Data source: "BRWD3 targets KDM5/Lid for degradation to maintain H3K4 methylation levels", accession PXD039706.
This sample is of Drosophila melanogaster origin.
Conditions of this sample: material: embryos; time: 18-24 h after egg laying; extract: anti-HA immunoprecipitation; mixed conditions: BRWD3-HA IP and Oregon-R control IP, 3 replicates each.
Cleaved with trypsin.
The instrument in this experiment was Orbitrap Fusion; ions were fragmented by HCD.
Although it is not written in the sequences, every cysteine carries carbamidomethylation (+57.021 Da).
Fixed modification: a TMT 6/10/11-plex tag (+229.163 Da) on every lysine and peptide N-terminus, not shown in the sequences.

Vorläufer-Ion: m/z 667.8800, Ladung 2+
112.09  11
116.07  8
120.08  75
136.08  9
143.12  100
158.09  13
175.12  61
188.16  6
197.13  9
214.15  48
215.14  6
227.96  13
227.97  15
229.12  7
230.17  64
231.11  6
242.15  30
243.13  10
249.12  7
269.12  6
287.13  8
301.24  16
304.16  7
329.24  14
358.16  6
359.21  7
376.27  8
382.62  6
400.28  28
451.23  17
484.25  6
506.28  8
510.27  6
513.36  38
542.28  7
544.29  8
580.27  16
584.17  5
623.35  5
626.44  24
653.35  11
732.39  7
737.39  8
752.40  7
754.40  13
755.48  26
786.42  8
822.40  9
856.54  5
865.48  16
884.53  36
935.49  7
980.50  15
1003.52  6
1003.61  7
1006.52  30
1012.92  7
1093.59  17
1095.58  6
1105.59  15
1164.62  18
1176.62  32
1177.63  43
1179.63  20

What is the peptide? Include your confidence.
VALLEEFER, probability 0.99

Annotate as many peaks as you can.
y1 at 175.12, y2 at 304.16, y3 at 451.23, y4 at 580.27, y6 at 822.40, y7 at 935.49, y8 at 1006.52, b1 at 329.24, b2 at 400.28, b3 at 513.36, b4 at 626.44, b5 at 755.48, b6 at 884.53, y1-NH3 at 158.09, y2-NH3 at 287.13, a1 at 301.24, a6 at 856.54, immonium R-NH3 at 112.09, immonium F at 120.08, cleaved tag at 230.17

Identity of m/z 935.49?
The identity of the m/z 935.49 peak is y7: the last 7 residues (LLEEFER), charge 1+.

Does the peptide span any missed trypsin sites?
No site was missed.

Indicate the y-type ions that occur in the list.
y1, y2, y3, y4, y6, y7 and y8.

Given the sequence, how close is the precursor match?
Theory gives m/z 667.8795; the error is then +0.7 ppm.